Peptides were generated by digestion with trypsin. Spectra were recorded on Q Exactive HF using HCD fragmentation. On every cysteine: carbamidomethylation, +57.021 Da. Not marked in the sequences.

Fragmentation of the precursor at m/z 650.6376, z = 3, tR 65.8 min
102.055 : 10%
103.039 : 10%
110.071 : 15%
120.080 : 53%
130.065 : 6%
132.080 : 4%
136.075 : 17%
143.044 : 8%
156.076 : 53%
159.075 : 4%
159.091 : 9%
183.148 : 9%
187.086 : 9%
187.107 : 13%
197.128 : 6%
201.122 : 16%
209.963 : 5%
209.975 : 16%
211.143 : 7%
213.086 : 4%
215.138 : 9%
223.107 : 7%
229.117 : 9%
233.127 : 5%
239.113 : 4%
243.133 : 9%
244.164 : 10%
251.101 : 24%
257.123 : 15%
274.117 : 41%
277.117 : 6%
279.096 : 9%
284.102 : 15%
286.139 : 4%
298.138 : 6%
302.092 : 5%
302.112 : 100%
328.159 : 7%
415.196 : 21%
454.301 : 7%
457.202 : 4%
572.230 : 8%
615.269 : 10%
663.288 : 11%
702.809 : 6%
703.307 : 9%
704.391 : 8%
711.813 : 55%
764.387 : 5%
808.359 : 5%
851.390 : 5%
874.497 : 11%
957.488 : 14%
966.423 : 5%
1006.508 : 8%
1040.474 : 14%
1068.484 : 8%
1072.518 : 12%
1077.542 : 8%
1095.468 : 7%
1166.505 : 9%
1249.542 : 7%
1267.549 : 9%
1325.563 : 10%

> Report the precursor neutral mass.
Neutral mass = 3 × (m/z − 1.00728) = 1948.891 Da.

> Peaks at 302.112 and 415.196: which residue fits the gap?
The difference is 113.084, which corresponds to leucine or isoleucine (L/I), residue mass 113.084.

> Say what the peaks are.
E immonium	102.055
H immonium	110.071
F immonium	120.080
y1	156.076
SA internal	159.075
W immonium	159.091
IP-CO internal	183.148
VS internal	187.107
IP internal	211.143
PD internal	213.086
y2-H2O	239.113
y2	257.123
a2	274.117
b2-H2O	284.102
b2	302.112
y3	328.159
b3	415.196
y4	457.202
PPDFD internal	572.230
y6	615.269
y12²⁺	663.288
y13-H2O²⁺	702.809
y13-H2O²⁺+i	703.307
y13²⁺	711.813
y8	851.390
y9	966.423
y12	1325.563

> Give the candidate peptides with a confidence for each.
DWIIPPDFDHVSAEATH [0.99]

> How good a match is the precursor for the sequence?
Error in ppm: -2.3 (calculated m/z 650.6391).

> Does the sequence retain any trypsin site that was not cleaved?
No site was missed.

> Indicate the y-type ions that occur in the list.
y1, y2, y3, y4, y6, y8, y9, y12 and y13.

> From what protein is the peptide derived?
Reticulocalbin-3 (LOC116296008, A0A6P8HWS6, Actinia tenebrosa), residues 277 to 293.